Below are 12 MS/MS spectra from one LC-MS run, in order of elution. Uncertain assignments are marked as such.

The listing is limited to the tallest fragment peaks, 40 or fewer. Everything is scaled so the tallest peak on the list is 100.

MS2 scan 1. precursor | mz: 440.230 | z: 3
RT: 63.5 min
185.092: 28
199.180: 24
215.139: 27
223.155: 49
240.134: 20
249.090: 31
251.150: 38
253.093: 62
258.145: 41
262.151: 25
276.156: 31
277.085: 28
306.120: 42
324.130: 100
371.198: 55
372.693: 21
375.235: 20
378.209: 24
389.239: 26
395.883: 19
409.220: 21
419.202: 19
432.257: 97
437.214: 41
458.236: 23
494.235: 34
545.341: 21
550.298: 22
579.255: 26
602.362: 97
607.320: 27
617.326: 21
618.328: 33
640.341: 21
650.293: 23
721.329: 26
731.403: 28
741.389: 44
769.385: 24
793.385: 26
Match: ADHLIENHIEK 99%
Backbone bonds with an ion: 8 of 10 | From protein: Glycine--tRNA ligase (glyQS, Q8KAB1) | Taxon: Chlorobaculum tepidum
Matched peaks: {"276.156": "y2", "389.239": "y3", "640.341": "y5", "769.385": "y6", "378.209": "y9^3+", "324.130": "b3", "437.214": "b4", "550.298": "b5", "793.385": "b7", "258.145": "y2-H2O", "306.120": "b3-H2O", "419.202": "b4-H2O", "409.220": "a4", "494.235": "int IENH"}
Likely co-fragmented peptide: M[Oxidation]EGLGISR (2+), giving y2 262.151, b2 277.085, y3 375.235, y4 432.257, y5 545.341, y6 602.362, y7 731.403

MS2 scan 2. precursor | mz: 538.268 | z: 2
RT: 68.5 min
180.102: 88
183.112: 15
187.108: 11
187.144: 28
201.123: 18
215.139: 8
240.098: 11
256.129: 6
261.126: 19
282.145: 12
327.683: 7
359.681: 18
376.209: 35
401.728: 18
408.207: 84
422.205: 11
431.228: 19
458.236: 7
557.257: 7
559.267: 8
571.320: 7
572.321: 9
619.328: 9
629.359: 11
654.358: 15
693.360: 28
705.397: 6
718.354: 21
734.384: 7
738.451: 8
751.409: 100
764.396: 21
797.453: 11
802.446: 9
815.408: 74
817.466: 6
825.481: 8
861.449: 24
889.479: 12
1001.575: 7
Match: IM[Oxidation]PPVEAM[Oxidation]R 90%
Backbone bonds with an ion: 2 of 8 | From protein: Isocitrate dehydrogenase [NADP] (icd, Q8KFH5) | Taxon: Chlorobaculum tepidum
Matched peaks: {"718.354": "y6", "359.681": "y6^2+", "815.408": "y7", "408.207": "y7^2+", "261.126": "b2", "458.236": "y4-CH4SO", "654.358": "y6-CH4SO", "327.683": "y6-CH4SO^2+", "751.409": "y7-CH4SO", "376.209": "y7-CH4SO^2+"}

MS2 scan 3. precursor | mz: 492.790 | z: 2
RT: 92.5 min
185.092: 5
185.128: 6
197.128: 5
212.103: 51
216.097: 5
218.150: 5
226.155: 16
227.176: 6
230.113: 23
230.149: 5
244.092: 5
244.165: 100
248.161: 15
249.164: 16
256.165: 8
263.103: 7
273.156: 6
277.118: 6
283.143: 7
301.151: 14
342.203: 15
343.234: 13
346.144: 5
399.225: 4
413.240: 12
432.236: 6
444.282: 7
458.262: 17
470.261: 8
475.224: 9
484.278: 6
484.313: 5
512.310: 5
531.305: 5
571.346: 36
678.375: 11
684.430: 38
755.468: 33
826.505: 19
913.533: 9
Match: ASAALLDVPK 99%
Backbone bonds with an ion: 8 of 9 | From protein: magnesium chelatase (CT1955, H2VFJ5) | Taxon: Chlorobaculum tepidum
Matched peaks: {"244.165": "y2", "343.234": "y3", "458.262": "y4", "571.346": "y5", "684.430": "y6", "755.468": "y7", "826.505": "y8", "913.533": "y9", "230.113": "b3", "301.151": "b4", "226.155": "y2-H2O", "212.103": "b3-H2O", "283.143": "b4-H2O", "273.156": "a4", "484.278": "parent-NH3^2+", "185.128": "int AL", "197.128": "int VP", "227.176": "int LL", "256.165": "int AAL", "342.203": "int LLD", "413.240": "int ALLD"}

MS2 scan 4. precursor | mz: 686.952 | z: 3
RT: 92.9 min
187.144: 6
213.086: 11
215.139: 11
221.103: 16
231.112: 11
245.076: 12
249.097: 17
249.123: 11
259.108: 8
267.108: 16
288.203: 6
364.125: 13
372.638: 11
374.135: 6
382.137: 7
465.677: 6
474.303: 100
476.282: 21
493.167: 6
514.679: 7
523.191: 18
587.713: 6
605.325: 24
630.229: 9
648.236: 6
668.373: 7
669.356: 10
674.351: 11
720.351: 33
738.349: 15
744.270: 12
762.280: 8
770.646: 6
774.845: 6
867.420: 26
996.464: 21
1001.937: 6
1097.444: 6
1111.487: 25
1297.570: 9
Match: EHDEHNWDEFDESTIR 99%
Backbone bonds with an ion: 12 of 15 | From protein: Magnesium-protoporphyrin IX monomethyl ester oxidative cyclase, 66 kDa subunit (bchE, H2VFK1) | Taxon: Chlorobaculum tepidum
Matched peaks: {"288.203": "y2", "476.282": "y4", "605.325": "y5", "720.351": "y6", "867.420": "y7", "996.464": "y8", "1111.487": "y9", "1297.570": "y10", "774.845": "y12^2+", "267.108": "b2", "382.137": "b3", "648.236": "b5", "762.280": "b6", "249.097": "b2-H2O", "364.125": "b3-H2O", "493.167": "b4-H2O", "630.229": "b5-H2O", "744.270": "b6-H2O", "372.638": "b6-H2O^2+", "465.677": "b7-H2O^2+", "523.191": "b8-H2O^2+", "587.713": "b9-H2O^2+", "187.144": "int TI-CO", "215.139": "int TI", "245.076": "int DE"}

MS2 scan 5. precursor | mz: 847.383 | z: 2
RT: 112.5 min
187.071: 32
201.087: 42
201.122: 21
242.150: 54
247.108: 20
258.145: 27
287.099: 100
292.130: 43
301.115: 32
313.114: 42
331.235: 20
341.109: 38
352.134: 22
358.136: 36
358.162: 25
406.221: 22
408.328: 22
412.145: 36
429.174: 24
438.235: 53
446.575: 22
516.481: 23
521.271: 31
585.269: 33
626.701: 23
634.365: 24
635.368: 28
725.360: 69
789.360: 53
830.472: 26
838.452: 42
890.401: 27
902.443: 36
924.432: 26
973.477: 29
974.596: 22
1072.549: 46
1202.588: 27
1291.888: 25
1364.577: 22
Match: GNDAAEYAIGFM[Oxidation]YQK 99%
Backbone bonds with an ion: 8 of 14 | From protein: Sel1 repeat family protein (CT0958, Q8KDT6) | Taxon: Chlorobaculum tepidum
Matched peaks: {"438.235": "y3", "585.269": "y4", "789.360": "y6", "902.443": "y7", "973.477": "y8", "287.099": "b3", "358.136": "b4", "429.174": "b5", "258.145": "y2-NH3", "521.271": "y4-CH4SO", "725.360": "y6-CH4SO", "1072.549": "y9-CH4SO", "341.109": "b4-NH3", "412.145": "b5-NH3", "242.150": "int AIG", "301.115": "int NDA", "352.134": "int GFM[Oxidation]"}

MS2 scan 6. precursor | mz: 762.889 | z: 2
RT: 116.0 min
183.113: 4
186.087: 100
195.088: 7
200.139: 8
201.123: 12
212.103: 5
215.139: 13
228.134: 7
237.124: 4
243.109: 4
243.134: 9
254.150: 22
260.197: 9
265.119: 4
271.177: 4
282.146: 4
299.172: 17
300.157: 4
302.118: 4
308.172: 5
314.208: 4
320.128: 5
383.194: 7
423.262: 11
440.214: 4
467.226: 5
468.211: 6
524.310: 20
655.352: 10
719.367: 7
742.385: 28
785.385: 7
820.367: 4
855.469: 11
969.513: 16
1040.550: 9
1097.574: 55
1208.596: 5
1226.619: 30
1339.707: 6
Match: ANLEGANLSMTYLK 99%
Backbone bonds with an ion: 11 of 13 | From protein: Pentapeptide repeat family protein (CT2067, Q8KAT8) | Taxon: Chlorobaculum tepidum
Matched peaks: {"260.197": "y2", "423.262": "y3", "524.310": "y4", "655.352": "y5", "742.385": "y6", "855.469": "y7", "969.513": "y8", "1040.550": "y9", "1097.574": "y10", "1226.619": "y11", "1339.707": "y12", "186.087": "b2", "299.172": "b3", "1208.596": "y11-H2O", "282.146": "b3-NH3", "467.226": "b5-H2O", "468.211": "b5-NH3", "271.177": "a3", "183.113": "int LS-H2O", "200.139": "int NL-CO", "201.123": "int LS", "215.139": "int LE-CO", "228.134": "int NL", "237.124": "int TY-CO", "243.109": "int GAN", "243.134": "int LE", "265.119": "int TY", "300.157": "int LEG", "302.118": "int SMT-H2O", "320.128": "int SMT"}

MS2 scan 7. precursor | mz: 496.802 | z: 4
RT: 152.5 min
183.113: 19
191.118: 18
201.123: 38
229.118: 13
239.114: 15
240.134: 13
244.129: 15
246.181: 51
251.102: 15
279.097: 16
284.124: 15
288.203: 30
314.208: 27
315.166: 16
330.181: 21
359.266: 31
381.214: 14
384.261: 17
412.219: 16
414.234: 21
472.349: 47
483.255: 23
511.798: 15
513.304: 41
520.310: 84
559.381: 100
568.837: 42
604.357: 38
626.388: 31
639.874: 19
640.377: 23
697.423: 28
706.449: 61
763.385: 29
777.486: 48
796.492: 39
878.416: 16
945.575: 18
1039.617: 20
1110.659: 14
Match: KALAEIAVKDPAAFSLIVK 99%
Backbone bonds with an ion: 13 of 18 | From protein: Large ribosomal subunit protein bL20 (rplT, Q8KAM7) | Taxon: Chlorobaculum tepidum
Matched peaks: {"246.181": "y2", "359.266": "y3", "472.349": "y4", "559.381": "y5", "706.449": "y6", "777.486": "y7", "945.575": "y9", "384.261": "b4", "513.304": "b5", "626.388": "b6", "697.423": "b7", "796.492": "b8", "1039.617": "b10", "520.310": "b10^2+", "568.837": "b11^2+", "604.357": "b12^2+", "639.874": "b13^2+", "183.113": "b2-NH3", "511.798": "b10-NH3^2+", "201.123": "int SL", "240.134": "int PAA", "244.129": "int KD", "284.124": "int DPA", "314.208": "int SLI", "412.219": "int KDPA", "414.234": "int AVKD", "640.377": "b13^2+ M+1"}

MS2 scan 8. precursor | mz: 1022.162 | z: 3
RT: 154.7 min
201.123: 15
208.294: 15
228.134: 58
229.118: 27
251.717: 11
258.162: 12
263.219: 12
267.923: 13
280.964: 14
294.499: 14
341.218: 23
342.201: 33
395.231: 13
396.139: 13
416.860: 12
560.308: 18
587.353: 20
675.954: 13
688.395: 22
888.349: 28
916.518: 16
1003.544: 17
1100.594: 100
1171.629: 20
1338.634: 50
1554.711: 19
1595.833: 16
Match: EVIAFPMNQSAQDLM[Oxidation]MAAPSEVTAQQLK 35%; or EVIAFPMNQSAQDLMM[Oxidation]AAPSEVTAQQLK 30%; or EVIAFPM[Oxidation]NQSAQDLMMAAPSEVTAQQLK 25%
These differ only in where the modification sits.
From protein: Aspartate--tRNA(Asp/Asn) ligase (aspS, Q8KCT7) | Taxon: Chlorobaculum tepidum
Matched peaks (top candidate): {"587.353": "y5", "688.395": "y6", "916.518": "y8", "1003.544": "y9", "1100.594": "y10", "1171.629": "y11", "229.118": "b2", "342.201": "b3", "560.308": "b5", "395.231": "b4-H2O", "201.123": "a2"}

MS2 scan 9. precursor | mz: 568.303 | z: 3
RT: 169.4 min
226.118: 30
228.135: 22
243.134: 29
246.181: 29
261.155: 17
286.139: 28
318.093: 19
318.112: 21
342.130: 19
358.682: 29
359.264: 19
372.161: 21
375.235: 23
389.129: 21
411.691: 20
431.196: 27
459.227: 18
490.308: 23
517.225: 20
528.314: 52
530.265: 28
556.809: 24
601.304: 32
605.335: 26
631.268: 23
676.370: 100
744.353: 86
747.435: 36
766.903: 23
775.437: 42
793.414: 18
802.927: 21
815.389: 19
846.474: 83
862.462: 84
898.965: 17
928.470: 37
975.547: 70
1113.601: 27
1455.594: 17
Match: SDDAKNLLAVADMLVK 90%
Backbone bonds with an ion: 12 of 15 | From protein: Pyruvate flavodoxin/ferrodoxin oxidoreductase (nifJ, Q8KC02) | Taxon: Chlorobaculum tepidum
Matched peaks: {"246.181": "y2", "359.264": "y3", "490.308": "y4", "605.335": "y5", "676.370": "y6", "775.437": "y7", "846.474": "y8", "318.093": "b3", "389.129": "b4", "517.225": "b5", "631.268": "b6", "744.353": "b7", "928.470": "b9", "528.314": "y10-NH3^2+", "228.135": "int NL", "286.139": "int VAD", "318.112": "int ADM", "431.196": "int ADML", "459.227": "int DMLV"}

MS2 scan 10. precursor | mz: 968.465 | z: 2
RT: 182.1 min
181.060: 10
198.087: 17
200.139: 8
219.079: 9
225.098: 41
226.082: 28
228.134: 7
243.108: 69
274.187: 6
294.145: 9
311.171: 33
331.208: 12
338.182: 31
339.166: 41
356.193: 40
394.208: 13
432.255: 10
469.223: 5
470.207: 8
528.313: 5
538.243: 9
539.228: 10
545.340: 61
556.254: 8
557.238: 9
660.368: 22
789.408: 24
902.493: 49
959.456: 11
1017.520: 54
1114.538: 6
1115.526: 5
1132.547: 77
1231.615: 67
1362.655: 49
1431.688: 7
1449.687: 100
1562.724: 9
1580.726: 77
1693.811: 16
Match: QNIMSMVDDIEDLTGVR 99%
Backbone bonds with an ion: 14 of 16 | From protein: DsrK protein (dsrK, Q8KAC0) | Taxon: Chlorobaculum tepidum
Matched peaks: {"274.187": "y2", "331.208": "y3", "432.255": "y4", "545.340": "y5", "660.368": "y6", "789.408": "y7", "902.493": "y8", "1017.520": "y9", "1132.547": "y10", "1231.615": "y11", "1362.655": "y12", "1449.687": "y13", "1580.726": "y14", "1693.811": "y15", "243.108": "b2", "356.193": "b3", "528.313": "y5-NH3", "1114.538": "y10-H2O", "1115.526": "y10-NH3", "1431.688": "y13-H2O", "1562.724": "y14-H2O", "225.098": "b2-H2O", "226.082": "b2-NH3", "338.182": "b3-H2O", "339.166": "b3-NH3", "469.223": "b4-H2O", "470.207": "b4-NH3", "556.254": "b5-H2O", "557.238": "b5-NH3", "959.456": "parent-H2O^2+", "200.139": "int NI-CO", "219.079": "int MS", "228.134": "int NI"}

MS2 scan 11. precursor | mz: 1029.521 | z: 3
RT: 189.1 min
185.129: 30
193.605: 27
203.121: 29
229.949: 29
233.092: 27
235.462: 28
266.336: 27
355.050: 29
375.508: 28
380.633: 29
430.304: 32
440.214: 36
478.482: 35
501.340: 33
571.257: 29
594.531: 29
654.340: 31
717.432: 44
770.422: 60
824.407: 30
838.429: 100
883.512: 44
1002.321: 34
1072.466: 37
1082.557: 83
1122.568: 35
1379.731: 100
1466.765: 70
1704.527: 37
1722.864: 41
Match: TTTTAMVATMLLEAGQSPTVMIGGVSDYLK 60%
Matched peaks: {"838.429": "y8", "1082.557": "y10", "1379.731": "y13", "1466.765": "y14", "1722.864": "y17", "1122.568": "b11"}

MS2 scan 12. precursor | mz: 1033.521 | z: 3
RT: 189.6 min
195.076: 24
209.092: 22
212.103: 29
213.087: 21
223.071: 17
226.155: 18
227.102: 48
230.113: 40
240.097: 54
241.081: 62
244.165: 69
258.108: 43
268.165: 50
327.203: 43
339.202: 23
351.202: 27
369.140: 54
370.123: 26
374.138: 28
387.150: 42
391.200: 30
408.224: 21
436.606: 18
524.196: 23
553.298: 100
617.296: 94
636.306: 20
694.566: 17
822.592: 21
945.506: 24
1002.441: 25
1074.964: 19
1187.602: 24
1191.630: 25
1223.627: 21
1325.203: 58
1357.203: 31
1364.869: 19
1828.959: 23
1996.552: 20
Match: QEEPGLASALTDLLAGRFPESWLPEM[Oxidation]PK 60%
Matched peaks: {"244.165": "y2", "391.200": "y3", "617.296": "y5", "1187.602": "y21^2+", "258.108": "b2", "387.150": "b3", "226.155": "y2-H2O", "327.203": "y3-CH4SO", "553.298": "y5-CH4SO", "240.097": "b2-H2O", "241.081": "b2-NH3", "369.140": "b3-H2O", "370.123": "b3-NH3", "524.196": "b5-NH3", "230.113": "a2", "209.092": "int EP-H2O", "227.102": "int EP", "268.165": "int PGL", "339.202": "int PGLA", "374.138": "int PEM[Oxidation]"}

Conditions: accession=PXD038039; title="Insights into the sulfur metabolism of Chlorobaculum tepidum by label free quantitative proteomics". Sample from Chlorobaculum tepidum TLS. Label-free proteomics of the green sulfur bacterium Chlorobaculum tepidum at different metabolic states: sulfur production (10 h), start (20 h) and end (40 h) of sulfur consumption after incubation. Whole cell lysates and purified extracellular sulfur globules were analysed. Recorded for this sample: material: whole cell lysate; time: 20 hours post incubation. The peptides result from digestion with trypsin. Frag. method: HCD.